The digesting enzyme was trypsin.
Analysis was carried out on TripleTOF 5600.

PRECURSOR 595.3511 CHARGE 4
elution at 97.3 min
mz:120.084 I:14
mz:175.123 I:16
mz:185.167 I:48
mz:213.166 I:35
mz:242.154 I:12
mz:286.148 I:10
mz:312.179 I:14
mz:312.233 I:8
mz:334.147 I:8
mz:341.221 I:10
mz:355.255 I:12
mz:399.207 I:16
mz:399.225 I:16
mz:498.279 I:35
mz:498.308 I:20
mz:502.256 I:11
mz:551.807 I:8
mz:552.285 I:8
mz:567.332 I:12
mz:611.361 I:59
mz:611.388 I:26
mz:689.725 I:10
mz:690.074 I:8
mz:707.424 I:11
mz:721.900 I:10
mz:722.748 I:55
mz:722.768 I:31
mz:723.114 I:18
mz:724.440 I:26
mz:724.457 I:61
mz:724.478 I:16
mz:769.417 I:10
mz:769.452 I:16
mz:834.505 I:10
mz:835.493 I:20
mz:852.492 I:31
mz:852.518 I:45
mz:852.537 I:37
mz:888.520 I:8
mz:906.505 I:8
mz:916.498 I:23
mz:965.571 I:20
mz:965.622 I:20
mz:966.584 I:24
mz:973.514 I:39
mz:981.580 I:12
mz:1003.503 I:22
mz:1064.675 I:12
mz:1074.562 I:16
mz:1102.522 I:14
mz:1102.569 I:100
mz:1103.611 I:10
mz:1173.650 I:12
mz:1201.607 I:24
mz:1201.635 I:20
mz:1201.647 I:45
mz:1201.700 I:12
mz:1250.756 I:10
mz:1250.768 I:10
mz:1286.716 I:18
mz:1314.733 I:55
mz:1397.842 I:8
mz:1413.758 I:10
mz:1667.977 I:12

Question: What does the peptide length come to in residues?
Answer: Residue count: 21.

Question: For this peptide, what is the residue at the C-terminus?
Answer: R (arginine).

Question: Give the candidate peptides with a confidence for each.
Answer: LVVVRPDTTFGEVLQLLVSHR, probability 99%

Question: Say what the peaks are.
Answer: {"y5": 611.361, "y19(3+)": 722.748, "a2": 185.167, "y7": 852.518, "y4": 498.279, "y6": 724.440, "y7-NH3": 835.493, "y8": 965.571, "y3": 399.207, "internal GEVL": 399.225, "imm(F)": 120.084, "y2": 312.179, "b9": 981.580, "y9": 1064.675, "y6(3+)": 242.154, "y6-NH3": 707.424, "internal VLQ": 341.221, "y18(3+)": 689.725, "y7-H2O": 834.505, "b13": 1413.758, "b3": 312.233}

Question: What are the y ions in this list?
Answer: y2, y3, y4, y5, y6, y7, y8, y9, y18 and y19.